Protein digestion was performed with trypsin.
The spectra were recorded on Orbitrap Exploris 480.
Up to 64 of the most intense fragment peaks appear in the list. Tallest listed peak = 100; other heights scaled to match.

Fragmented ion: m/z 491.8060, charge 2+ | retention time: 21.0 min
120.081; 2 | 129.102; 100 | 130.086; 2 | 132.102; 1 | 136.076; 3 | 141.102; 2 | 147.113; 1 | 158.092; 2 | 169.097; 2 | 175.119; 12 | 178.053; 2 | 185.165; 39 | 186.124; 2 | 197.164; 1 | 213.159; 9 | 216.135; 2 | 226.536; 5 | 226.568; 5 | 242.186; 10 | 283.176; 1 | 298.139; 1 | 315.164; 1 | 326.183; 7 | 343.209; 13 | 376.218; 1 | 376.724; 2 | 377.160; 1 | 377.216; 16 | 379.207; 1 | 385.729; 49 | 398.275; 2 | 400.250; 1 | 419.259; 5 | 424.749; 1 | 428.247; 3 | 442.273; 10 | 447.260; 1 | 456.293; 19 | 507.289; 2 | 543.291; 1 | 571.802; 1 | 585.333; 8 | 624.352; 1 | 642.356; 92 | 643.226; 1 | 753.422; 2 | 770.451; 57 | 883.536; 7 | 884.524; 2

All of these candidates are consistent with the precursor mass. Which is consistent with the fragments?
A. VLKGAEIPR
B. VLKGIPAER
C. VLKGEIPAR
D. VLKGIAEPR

C
Looking at matched b and y ions, we get 9 for A, 9 for B, 11 for C and 9 for D.

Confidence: firm
Labelled peaks:
mz,ion
141.102,internal PA-CO
158.092,y1-NH3+
169.097,internal PA
175.119,y1+
185.165,a2+
186.124,internal KG
213.159,b2+
242.186,internal LK
315.164,internal KGE
326.183,y3-NH3+
343.209,y3+
376.724,y7-H2O++
377.216,y7-NH3++
385.729,y7++
398.275,b4+
428.247,internal LKGE
442.273,y8++
456.293,y4+
585.333,y5+
624.352,y6-H2O+
642.356,y6+
753.422,y7-NH3+
770.451,y7+
883.536,y8+